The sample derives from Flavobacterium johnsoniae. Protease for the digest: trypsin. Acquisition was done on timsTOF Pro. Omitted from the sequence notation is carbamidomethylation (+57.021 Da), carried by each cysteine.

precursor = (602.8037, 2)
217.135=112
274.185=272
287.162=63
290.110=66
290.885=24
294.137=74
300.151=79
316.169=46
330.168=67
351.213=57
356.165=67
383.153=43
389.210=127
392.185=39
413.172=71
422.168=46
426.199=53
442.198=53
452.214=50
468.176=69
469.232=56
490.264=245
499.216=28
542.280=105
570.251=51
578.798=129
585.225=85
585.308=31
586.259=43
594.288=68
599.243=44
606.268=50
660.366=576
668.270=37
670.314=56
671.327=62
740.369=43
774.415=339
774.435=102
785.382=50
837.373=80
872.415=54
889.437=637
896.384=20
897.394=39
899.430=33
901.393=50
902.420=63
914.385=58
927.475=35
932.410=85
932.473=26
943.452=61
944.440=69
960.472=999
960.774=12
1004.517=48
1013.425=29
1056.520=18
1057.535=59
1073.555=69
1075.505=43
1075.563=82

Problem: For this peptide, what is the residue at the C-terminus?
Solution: Arginine, i.e. R.

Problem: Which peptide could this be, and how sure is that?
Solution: MLADNGITDVR [almost certain]

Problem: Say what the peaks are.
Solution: 274.19 (y(2)+ +VR), 389.21 (y(3)+ +D), 490.26 (y(4)+ +T), 660.37 (y(6)+ +GI), 774.42 (y(7)+ +N), 889.44 (y(8)+ +D), 960.47 (y(9)+ +A), 1073.56 (y(10)+ +L), 316.17 (b(3)+ +MLA), 872.42 (y(8)-NH3+), 943.45 (y(9)-NH3+), 1056.52 (y(10)-NH3+), 585.23 (b(6)-NH3+), 914.39 (b(9)-NH3+), 217.14 (a(2)+), 594.29 (prec-NH3++), 330.17 (int. ITD)

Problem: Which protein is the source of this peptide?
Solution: Zinc metallopeptidase (BKM63_04145, A0A1J7CUV5), residues 48 to 58; number of other genes with the same peptide: 1.

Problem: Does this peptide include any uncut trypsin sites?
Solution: It has none.

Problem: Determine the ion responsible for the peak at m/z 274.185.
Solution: m/z 274.185 corresponds to y(2)+, i.e. the last 2 residues (VR), charge 1+.

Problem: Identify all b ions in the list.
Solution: b3.